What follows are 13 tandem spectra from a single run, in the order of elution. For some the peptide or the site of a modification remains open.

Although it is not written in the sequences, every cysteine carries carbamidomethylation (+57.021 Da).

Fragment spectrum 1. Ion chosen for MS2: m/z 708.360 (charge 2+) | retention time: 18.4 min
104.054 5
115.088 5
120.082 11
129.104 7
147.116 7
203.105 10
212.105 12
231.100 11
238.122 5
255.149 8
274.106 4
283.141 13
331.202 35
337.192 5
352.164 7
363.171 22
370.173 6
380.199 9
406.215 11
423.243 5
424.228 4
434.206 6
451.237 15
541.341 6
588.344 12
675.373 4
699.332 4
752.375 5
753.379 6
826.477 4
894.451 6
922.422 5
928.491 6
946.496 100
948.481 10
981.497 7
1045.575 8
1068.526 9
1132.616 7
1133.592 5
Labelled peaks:
894.451	y9
1068.526	y11
129.104	y1-H2O
423.243	y4-NH3
699.332	p-H2O²⁺
120.082	immonium F
ID: ISFSSGGENPHGVK [tentative, 60%]; alternatively TVM[Oxidation]ENFVAFVDK [doubtful, 10%]; alternatively none of these [doubtful, 30%]
Observed mass: 1414.705 Da

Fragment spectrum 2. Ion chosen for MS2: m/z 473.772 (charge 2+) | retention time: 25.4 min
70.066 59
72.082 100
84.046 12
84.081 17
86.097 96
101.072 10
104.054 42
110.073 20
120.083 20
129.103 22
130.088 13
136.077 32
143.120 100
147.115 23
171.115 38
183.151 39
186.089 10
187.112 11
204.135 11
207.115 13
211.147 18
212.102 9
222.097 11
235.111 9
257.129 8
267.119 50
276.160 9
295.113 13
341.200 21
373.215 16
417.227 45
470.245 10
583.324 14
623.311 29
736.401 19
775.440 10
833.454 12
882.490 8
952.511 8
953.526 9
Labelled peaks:
147.115	y1
276.160	y2
373.215	y3
623.311	y5
736.401	y6
833.454	y7
417.227	y7²⁺
211.147	b2
129.103	y1-H2O
130.088	y1-NH3
183.151	a2
70.066	immonium P
84.046	immonium E-H2O
84.081	immonium K-NH3
86.097	immonium L/I
136.077	immonium Y
ID: LPIYSPEK [confident, 99%]
Modifications: none
Bonds covered: 6 of 7
Observed mass: 945.529 Da

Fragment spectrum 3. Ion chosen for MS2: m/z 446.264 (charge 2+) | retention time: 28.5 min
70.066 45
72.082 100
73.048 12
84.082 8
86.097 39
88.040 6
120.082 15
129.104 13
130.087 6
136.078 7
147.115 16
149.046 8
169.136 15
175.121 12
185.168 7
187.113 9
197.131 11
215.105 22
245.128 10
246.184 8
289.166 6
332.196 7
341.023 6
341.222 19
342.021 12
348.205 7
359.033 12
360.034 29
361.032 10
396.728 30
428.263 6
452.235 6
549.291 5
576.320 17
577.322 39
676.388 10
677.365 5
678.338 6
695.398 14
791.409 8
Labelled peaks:
147.115	y1
341.222	y3
695.398	y6
348.205	y6²⁺
396.728	y7²⁺
197.131	b2
129.104	y1-H2O
130.087	y1-NH3
169.136	a2
452.235	internal-PPWA
549.291	internal-PPWAP
70.066	immonium P
72.082	immonium V
84.082	immonium K-NH3
ID: VPPWAPPK [fairly confident, 95%]
Modifications: none
Bonds covered: 4 of 7
Observed mass: 890.513 Da

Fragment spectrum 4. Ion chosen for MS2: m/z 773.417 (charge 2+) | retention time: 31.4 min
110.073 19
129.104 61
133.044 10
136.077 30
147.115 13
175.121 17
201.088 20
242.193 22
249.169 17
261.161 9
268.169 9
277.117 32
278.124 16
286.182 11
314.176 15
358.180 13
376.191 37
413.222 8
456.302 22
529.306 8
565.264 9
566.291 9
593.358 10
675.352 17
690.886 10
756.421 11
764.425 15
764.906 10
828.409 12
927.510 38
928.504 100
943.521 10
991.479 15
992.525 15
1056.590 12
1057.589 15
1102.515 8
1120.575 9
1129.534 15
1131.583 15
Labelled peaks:
147.115	y1
261.161	y2
675.352	y11²⁺
129.104	y1-H2O
764.906	p-NH3²⁺
110.073	immonium H
136.077	immonium Y
ID: VPHNYGLVLYENK [tentative, 45%]; alternatively RSAQNARSSLHYR [doubtful, 5%]; alternatively none of these [tentative, 50%]
Observed mass: 1544.819 Da

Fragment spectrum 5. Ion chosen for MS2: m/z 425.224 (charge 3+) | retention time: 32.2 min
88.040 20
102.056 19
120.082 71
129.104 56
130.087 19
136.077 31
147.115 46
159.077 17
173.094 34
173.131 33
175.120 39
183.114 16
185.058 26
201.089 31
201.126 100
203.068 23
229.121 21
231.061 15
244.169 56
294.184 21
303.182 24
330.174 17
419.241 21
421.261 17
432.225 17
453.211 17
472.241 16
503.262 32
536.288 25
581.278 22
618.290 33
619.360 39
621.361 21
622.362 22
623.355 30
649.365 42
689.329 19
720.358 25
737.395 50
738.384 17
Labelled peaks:
175.120	y1
303.182	y2
432.225	y3
503.262	y4
618.290	y5
689.329	y6
201.126	b2
330.174	b3
472.241	b5
183.114	b2-H2O
173.131	a2
88.040	immonium D
102.056	immonium E
ID: SLEAAIADAEQR [confident, 99%]
Modifications: none
Bonds covered: 9 of 11
Observed mass: 1272.650 Da

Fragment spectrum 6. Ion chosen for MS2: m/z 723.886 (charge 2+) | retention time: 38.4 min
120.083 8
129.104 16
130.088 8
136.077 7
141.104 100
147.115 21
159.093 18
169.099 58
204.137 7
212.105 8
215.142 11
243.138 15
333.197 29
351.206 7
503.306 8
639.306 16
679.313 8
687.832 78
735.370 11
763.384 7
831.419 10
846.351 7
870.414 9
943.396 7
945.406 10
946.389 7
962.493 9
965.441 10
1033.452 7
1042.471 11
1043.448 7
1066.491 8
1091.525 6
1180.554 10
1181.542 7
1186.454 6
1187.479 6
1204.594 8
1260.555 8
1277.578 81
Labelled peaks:
735.370	y6
962.493	y8
1091.525	y9
1204.594	y10
243.138	b2
831.419	y7-NH3
215.142	a2
ID: LELENLTTQETR [leaning, 65%]; alternatively none of these [doubtful, 35%]
Observed mass: 1445.757 Da

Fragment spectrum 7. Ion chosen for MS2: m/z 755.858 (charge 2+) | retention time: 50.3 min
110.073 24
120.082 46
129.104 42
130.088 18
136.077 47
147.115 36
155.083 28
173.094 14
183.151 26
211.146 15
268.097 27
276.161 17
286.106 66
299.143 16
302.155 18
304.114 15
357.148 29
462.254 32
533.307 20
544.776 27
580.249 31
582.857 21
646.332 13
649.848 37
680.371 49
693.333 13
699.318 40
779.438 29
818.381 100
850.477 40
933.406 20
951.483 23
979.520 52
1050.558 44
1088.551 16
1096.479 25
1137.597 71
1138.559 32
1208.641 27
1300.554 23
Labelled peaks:
147.115	y1
276.161	y2
818.381	y7
933.406	y8
1096.479	y9
1300.554	y11
699.318	y12²⁺
211.146	b2
693.333	b6
129.104	y1-H2O
130.088	y1-NH3
183.151	a2
302.155	internal-PGF
580.249	internal-PGFYD
120.082	immonium F
136.077	immonium Y
ID: LPGFYDPCVGEEK [confident, 99%]
Modifications: only the fixed ones
Bonds covered: 7 of 12
Observed mass: 1509.701 Da

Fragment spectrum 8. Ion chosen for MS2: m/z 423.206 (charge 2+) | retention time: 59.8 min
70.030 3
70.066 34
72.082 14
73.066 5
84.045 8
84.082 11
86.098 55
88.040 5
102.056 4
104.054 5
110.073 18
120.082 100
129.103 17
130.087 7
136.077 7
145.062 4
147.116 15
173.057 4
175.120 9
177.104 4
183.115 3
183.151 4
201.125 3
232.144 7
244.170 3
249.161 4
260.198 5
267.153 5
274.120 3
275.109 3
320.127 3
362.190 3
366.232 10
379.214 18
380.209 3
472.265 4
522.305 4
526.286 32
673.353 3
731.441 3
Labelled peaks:
175.120	y1
232.144	y2
379.214	y3
526.286	y4
673.353	y5
173.057	b2
320.127	b3
362.190	y3-NH3
88.040	a1
145.062	a2
120.082	immonium F
ID: DGFFFGR [confident, 98%]
Modifications: none
Bonds covered: 5 of 6
Observed mass: 844.397 Da

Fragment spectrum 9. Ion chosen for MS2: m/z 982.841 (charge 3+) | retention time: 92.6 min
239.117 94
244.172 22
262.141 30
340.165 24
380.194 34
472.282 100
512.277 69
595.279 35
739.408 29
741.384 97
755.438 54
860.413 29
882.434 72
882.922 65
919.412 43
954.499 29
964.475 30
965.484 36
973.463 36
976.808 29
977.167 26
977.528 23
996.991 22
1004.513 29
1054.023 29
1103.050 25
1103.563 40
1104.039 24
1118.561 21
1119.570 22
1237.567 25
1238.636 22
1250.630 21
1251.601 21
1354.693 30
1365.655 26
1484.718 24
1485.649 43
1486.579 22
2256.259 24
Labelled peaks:
262.141	y2
472.282	y4
741.384	y7
1354.693	y24²⁺
239.117	b2
340.165	b3
1054.023	b18²⁺
1103.563	b19²⁺
977.167	p-NH3³⁺
595.279	internal-PGDPLD
ID: THTQGQ[Deamidated]AFSLSVFHHWQIVPGDPLDK [doubtful, 15%]; alternatively THTQGQAFSLSVFHHWQ[Deamidated]IVPGDPLDK [doubtful, 15%]; alternatively THTQGQAFSLSVFHHWQIVPGDPLDK at M+1 [doubtful, 10%]; alternatively THTQ[Deamidated]GQAFSLSVFHHWQIVPGDPLDK [doubtful, 10%]; alternatively none of these [tentative, 50%]
Observed mass: 2945.501 Da

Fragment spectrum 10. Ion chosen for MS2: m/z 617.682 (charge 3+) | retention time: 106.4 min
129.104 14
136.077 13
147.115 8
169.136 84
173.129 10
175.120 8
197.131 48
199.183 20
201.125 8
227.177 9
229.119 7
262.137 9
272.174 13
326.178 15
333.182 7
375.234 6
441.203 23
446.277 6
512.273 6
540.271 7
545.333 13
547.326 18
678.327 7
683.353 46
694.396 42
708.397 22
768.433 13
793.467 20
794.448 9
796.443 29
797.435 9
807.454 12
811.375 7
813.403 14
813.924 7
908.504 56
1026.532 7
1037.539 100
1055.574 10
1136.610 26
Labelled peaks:
147.115	y1
262.137	y2
545.333	y5
708.397	y6
807.454	y7
908.504	y8
1055.574	y9
683.353	b6
796.443	b7
129.104	y1-H2O
1026.532	b9-H2O
136.077	immonium Y
ID: VRPDTNIFTVYGLLDK [confident, 99%]
Modifications: none
Bonds covered: 8 of 15
Observed mass: 1850.024 Da

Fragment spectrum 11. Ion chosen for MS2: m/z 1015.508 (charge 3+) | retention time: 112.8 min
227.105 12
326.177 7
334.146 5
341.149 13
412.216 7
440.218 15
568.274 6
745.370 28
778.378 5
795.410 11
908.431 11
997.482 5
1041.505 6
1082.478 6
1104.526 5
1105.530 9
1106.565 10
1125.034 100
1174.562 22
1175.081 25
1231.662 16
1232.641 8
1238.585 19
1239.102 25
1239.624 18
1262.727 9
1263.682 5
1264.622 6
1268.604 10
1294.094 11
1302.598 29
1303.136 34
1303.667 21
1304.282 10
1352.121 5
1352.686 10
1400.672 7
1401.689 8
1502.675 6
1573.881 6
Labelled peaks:
1041.505	y17²⁺
1175.081	y20²⁺
1239.102	y21²⁺
1303.136	y22²⁺
1352.686	y23²⁺
341.149	b4
440.218	b5
568.274	b6
795.410	b8
778.378	b8-NH3
1125.034	b21-NH3²⁺
227.105	internal-PE
326.177	internal-PEV
ID: GGPEVQQVPAGERPLWFICSGMGTQ[Deamidated]WR [tentative, 40%]; alternatively GGPEVQQ[Deamidated]VPAGERPLWFICSGMGTQWR [doubtful, 5%]; alternatively none of these [tentative, 55%]
Observed mass: 3043.502 Da

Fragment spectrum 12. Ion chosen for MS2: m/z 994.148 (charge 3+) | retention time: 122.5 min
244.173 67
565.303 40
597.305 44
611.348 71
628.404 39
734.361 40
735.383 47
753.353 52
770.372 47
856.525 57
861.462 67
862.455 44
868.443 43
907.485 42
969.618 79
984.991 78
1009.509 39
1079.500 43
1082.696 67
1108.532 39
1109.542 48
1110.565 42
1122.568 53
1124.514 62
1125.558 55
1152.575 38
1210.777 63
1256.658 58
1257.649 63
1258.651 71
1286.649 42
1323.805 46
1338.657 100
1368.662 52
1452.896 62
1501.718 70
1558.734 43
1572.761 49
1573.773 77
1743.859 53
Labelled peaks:
611.348	y4
1152.575	y9
1338.657	y11
1501.718	y12
734.361	b6
ID: YPCTLVGTWNTWYGEQDQAVHLWR [tentative, 60%]; alternatively none of these [tentative, 40%]
Observed mass: 2979.422 Da

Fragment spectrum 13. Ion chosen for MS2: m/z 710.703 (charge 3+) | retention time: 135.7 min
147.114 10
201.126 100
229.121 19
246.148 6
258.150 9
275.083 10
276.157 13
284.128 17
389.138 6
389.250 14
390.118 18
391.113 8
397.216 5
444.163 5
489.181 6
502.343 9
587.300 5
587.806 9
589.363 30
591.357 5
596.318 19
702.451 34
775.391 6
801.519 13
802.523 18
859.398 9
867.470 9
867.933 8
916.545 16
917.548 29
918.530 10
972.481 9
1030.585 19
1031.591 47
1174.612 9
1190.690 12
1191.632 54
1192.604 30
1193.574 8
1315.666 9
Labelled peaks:
859.398	y7
972.481	y8
284.128	b3
397.216	b4
ID: DPALALLSDYVLHNSNTMR [tentative, 60%]; alternatively none of these [tentative, 40%]
Observed mass: 2129.087 Da

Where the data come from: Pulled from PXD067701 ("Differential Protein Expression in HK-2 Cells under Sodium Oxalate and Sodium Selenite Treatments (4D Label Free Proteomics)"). The sample was obtained from Homo sapiens. Human proximal tubular HK-2 cells were exposed to sodium oxalate (with sodium selenite also studied) to investigate oxalate-induced injury and ferroptosis by label-free proteomics. These runs hold untreated HK-2 cells and sodium oxalate-treated cells, three replicates each. Experimental condition: strain: HK-2; material: cells; treatment: sodium oxalate. Protease used: trypsin. Instrument: Q Exactive; fragmentation: HCD.